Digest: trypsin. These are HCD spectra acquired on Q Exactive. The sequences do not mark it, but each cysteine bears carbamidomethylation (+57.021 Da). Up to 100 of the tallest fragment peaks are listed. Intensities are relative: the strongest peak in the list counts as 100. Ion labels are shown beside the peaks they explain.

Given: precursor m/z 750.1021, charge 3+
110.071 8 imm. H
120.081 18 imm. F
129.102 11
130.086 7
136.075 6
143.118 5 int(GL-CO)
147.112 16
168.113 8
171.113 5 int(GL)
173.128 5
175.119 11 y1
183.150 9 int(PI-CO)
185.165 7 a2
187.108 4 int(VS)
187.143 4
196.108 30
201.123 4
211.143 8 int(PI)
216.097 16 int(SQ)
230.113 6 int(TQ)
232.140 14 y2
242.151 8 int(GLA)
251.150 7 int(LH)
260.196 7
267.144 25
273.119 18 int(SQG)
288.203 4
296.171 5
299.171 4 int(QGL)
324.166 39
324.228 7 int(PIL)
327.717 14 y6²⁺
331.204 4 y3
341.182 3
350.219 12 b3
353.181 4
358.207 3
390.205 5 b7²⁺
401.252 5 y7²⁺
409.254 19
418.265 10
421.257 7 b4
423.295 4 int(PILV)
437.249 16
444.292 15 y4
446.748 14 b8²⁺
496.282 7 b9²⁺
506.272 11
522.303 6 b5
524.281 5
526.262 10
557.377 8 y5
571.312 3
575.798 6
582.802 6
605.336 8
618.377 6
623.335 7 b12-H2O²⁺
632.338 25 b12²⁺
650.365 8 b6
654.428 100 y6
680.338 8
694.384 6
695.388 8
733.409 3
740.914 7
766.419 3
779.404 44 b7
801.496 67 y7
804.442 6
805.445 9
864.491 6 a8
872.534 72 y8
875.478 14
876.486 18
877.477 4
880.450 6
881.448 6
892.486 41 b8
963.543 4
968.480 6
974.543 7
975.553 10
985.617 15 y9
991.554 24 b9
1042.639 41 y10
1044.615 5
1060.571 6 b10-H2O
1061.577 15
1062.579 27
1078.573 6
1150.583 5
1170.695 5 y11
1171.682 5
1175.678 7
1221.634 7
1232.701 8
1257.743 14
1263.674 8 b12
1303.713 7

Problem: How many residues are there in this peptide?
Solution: A total of 21 residues.

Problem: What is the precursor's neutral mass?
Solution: 2247.284 Da, which is the difference m/z − 1.00728 multiplied by 3.

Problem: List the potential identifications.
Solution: VLHATQELVSQGLAFPILVGR, 99%